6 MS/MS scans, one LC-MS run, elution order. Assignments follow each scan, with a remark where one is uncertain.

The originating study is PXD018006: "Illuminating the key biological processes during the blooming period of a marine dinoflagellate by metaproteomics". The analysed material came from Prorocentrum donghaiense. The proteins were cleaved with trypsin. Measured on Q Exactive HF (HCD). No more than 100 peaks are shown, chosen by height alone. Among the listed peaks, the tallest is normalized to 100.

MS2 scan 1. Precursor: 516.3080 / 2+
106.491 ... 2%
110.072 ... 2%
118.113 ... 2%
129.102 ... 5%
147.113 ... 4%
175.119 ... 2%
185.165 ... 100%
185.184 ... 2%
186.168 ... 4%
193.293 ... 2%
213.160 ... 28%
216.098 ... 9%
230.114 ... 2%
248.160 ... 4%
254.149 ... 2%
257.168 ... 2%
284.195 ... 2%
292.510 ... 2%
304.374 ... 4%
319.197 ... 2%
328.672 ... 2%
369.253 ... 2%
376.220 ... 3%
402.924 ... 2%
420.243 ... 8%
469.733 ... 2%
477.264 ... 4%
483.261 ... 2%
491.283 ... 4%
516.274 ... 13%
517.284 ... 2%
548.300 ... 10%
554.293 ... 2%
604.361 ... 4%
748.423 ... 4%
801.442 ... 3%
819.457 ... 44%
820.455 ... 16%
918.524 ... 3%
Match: LVASIATQTK
Estimated confidence: 0.99
Modified residues: none | Molecular formula: C45H82N12O15 | Share of listed intensity explained: 76% | Order taken from the database: S4-I5
Ions assigned:
129.102 → y1-H2O
147.113 → y1
185.165 → a2
186.168 → a2 iso1
213.160 → b2
230.114 → int(TQ)
248.160 → y2
284.195 → b3
376.220 → y3
477.264 → y4
548.300 → y5
748.423 → y7
801.442 → y8-H2O
819.457 → y8
820.455 → y8 iso1
918.524 → y9

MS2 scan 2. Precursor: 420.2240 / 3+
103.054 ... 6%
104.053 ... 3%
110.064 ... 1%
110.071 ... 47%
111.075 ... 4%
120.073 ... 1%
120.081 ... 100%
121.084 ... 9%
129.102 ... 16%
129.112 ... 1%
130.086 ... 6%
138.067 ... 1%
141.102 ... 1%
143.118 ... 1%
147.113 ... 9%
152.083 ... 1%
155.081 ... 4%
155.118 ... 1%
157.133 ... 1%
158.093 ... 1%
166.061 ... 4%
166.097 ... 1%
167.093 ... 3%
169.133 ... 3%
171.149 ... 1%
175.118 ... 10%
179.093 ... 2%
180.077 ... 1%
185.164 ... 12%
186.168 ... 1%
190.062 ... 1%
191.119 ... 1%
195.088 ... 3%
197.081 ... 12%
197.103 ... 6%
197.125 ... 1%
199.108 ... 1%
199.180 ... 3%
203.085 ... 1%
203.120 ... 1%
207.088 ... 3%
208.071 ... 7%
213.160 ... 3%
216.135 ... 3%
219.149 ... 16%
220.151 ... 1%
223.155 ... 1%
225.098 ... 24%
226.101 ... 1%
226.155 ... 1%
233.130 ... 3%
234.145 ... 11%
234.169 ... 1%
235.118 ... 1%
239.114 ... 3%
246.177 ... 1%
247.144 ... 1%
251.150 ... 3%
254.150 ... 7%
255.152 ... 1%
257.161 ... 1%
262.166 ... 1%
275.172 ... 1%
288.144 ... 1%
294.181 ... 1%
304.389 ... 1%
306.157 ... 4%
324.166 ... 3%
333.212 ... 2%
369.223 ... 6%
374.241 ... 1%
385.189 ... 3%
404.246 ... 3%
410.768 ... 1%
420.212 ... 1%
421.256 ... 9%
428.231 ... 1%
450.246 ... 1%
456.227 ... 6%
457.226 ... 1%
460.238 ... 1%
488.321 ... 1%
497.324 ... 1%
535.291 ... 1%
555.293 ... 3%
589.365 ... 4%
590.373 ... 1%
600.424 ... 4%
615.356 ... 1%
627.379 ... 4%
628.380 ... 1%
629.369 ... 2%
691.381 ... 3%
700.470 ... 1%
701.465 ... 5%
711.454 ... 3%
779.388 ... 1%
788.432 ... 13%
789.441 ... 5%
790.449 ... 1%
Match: FVSHPGVMAVSK
Estimated confidence: 0.95
Modified residues: none | Molecular formula: C57H91N15O15S | Share of listed intensity explained: 68% | Order taken from the database: F1-V2, S3-H4, G6-V7
Ions assigned:
104.053 → Imm-M
110.071 → Imm-H
111.075 → Imm-H iso1
120.081 → Imm-F
121.084 → Imm-F iso1
129.102 → y1-H2O
130.086 → y1-NH3
147.113 → y1
155.081 → int(PG)
197.103 → int(SH-CO)
203.085 → int(MA)
207.088 → int(SH-H2O)
216.135 → y2-H2O
219.149 → a2
220.151 → a2 iso1
225.098 → int(SH)
226.101 → int(SH) iso1
234.145 → y2
235.118 → int(HP)
247.144 → b2
254.150 → int(PGV)
255.152 → int(PGV) iso1
306.157 → int(VSH-H2O)
324.166 → int(VSH)
333.212 → y3
385.189 → int(PGVM)
404.246 → y4
456.227 → int(PGVMA)
457.226 → int(PGVMA) iso1
535.291 → y5
555.293 → int(PGVMAV)
691.381 → y7
788.432 → y8
789.441 → y8 iso1
790.449 → y8 iso2

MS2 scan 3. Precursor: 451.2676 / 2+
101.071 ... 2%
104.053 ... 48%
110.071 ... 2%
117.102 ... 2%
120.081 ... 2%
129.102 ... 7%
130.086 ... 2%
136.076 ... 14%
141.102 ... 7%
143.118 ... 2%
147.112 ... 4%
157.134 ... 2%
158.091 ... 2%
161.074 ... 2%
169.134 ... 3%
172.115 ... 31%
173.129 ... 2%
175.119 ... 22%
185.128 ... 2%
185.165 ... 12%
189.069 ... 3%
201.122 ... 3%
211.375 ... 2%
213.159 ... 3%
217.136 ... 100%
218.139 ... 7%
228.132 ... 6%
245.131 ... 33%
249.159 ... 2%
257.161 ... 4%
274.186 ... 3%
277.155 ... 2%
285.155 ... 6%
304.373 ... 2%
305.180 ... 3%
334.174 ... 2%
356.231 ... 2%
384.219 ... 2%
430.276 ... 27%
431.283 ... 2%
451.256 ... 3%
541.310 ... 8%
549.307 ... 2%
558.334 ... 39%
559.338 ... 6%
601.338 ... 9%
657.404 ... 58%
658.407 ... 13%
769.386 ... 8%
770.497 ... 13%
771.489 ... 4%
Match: MLVQGVVR
Estimated confidence: 0.95
Modified residues: none | Molecular formula: C39H72N12O10S | Share of listed intensity explained: 74% | Order taken from the database: M1-L2, G5-V6
Ions assigned:
101.071 → Imm-Q
104.053 → Imm-M
158.091 → y1-NH3
175.119 → y1
185.165 → int(LV-CO)
213.159 → int(LV)
217.136 → a2
218.139 → a2 iso1
228.132 → int(VQ)
245.131 → b2
257.161 → y2-NH3
274.186 → y2
285.155 → int(VQG)
356.231 → y3-NH3
430.276 → y4
431.283 → y4 iso1
541.310 → y5-NH3
558.334 → y5
559.338 → y5 iso1
657.404 → y6
658.407 → y6 iso1

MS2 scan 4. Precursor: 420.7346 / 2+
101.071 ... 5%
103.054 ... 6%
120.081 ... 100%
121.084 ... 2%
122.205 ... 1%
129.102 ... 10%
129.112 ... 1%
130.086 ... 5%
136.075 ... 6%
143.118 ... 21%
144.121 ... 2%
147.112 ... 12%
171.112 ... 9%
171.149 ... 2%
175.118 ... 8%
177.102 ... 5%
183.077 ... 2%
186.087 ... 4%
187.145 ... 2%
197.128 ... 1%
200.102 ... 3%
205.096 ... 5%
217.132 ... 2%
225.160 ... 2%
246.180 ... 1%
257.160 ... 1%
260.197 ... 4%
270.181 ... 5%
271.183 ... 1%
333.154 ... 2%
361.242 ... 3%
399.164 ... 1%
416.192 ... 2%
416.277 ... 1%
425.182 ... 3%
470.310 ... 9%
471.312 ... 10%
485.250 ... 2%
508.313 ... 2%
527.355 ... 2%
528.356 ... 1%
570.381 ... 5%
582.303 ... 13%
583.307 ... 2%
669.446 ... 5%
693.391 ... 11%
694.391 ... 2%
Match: FGQFTLK
Estimated confidence: 0.90
Modified residues: none | Molecular formula: C41H61N9O10 | Share of listed intensity explained: 57% | Order taken from the database: none
Ions assigned:
101.071 → Imm-Q
120.081 → Imm-F
121.084 → Imm-F iso1
129.102 → y1-H2O
130.086 → y1-NH3
147.112 → y1
177.102 → a2
186.087 → int(GQ)
205.096 → b2
260.197 → y2
333.154 → b3
361.242 → y3
508.313 → y4
693.391 → y6
694.391 → y6 iso1

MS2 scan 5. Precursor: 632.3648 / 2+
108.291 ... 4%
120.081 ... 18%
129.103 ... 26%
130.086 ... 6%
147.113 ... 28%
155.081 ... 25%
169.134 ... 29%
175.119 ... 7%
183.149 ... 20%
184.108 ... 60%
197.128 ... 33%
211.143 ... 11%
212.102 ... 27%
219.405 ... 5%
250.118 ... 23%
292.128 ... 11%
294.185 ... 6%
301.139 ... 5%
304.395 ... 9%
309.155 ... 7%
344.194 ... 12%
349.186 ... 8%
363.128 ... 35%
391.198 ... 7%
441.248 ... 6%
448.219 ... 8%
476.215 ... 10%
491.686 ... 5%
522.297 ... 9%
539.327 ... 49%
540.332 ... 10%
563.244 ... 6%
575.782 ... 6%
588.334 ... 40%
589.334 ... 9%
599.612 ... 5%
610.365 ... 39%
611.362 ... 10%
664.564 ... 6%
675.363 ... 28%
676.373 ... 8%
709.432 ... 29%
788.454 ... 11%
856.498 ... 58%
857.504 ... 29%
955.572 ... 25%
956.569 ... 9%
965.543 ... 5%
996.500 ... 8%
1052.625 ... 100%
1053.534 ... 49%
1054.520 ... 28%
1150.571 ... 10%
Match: NPPVFVAPGPLR
Estimated confidence: 0.99
Modified residues: none | Molecular formula: C60H94N16O14 | Share of listed intensity explained: 61% | Order taken from the database: N1-P2, P8-L11
Ions assigned:
120.081 → Imm-F
155.081 → int(PG)
169.134 → int(PV-CO)
175.119 → y1
183.149 → int(PL-CO)
184.108 → a2
197.128 → int(PV)
211.143 → int(PL)
212.102 → b2
292.128 → b3-NH3
309.155 → b3
344.194 → int(PVF)
391.198 → b4-NH3
441.248 → int(PPVF)
522.297 → y5-NH3
539.327 → y5
540.332 → y5 iso1
610.365 → y6
709.432 → y7
856.498 → y8
857.504 → y8 iso1
955.572 → y9
956.569 → y9 iso1
1052.625 → y10

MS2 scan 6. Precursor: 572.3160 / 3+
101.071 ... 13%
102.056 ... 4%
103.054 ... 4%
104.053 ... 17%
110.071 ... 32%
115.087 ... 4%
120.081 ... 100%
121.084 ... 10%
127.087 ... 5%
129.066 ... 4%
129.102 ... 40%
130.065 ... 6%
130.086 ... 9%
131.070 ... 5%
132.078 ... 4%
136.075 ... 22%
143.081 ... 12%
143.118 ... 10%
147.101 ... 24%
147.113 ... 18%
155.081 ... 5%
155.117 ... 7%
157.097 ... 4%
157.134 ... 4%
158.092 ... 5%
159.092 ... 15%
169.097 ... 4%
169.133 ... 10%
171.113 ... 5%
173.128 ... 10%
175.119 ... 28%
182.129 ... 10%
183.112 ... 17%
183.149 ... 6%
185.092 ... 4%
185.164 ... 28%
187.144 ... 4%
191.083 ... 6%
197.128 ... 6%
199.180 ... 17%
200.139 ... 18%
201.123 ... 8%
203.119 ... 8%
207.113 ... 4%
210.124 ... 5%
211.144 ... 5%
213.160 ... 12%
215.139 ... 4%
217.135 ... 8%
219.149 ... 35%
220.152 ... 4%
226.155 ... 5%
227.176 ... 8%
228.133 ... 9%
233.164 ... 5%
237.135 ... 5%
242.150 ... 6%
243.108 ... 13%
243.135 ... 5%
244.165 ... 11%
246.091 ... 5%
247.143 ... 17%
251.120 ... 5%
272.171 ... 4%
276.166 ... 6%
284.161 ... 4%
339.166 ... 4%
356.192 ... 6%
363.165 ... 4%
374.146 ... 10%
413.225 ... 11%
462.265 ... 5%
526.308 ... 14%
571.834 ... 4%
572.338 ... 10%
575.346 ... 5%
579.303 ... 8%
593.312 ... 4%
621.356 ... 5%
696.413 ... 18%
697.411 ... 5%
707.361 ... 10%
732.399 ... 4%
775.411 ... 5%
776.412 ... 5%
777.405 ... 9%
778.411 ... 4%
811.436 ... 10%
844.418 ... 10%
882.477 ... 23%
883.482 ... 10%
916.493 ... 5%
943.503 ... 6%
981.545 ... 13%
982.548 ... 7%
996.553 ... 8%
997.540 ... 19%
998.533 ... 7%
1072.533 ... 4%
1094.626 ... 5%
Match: none found